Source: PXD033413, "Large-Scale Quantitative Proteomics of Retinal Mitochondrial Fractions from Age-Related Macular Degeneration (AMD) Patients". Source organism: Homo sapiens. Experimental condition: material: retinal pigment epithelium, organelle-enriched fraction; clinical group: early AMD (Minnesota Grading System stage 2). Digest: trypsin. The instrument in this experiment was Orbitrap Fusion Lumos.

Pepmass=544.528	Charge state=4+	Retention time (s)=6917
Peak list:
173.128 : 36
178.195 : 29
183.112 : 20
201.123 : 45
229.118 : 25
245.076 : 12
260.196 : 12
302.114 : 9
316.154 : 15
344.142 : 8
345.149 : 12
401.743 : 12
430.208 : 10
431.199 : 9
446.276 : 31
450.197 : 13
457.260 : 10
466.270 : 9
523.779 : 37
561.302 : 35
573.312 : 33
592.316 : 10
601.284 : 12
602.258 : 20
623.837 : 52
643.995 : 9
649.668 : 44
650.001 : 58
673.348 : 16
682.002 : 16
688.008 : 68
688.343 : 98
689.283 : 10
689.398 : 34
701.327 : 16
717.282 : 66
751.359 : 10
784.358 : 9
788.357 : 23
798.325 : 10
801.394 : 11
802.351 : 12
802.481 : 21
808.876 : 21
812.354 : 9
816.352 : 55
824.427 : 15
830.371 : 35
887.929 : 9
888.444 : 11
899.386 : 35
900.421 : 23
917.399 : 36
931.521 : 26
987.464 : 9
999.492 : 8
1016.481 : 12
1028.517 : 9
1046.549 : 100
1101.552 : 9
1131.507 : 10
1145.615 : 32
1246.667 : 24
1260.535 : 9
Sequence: IDGD[-18.0106]KDGFVTVDELKDWIK
Probability: 0.40
Close rivals: IDGDKD[-18.0106]GFVTVDELKDWIK, probability 0.40
Positional isomers that this scan does not fully resolve.
Neutral mass: 2174.083 Da
Ion assignments (best match):
201.123 a2
229.118 b2
245.076 int. DE
260.196 y2
302.114 int. DW
344.142 int. VDE
401.743 y6(2+)
430.208 int. KDW
446.276 y3
457.260 y7-H2O(2+)
466.270 y7(2+)
523.779 y8(2+)
561.302 y4
573.312 y9(2+)
623.837 y10(2+)
649.668 y17(3+)
650.001 y17(3+) iso1
688.008 y18(3+)
688.343 y18(3+) iso1
689.398 y5
802.481 y6
812.354 b8-H2O
830.371 b8
931.521 y7
1046.549 y8
1145.615 y9
1246.667 y10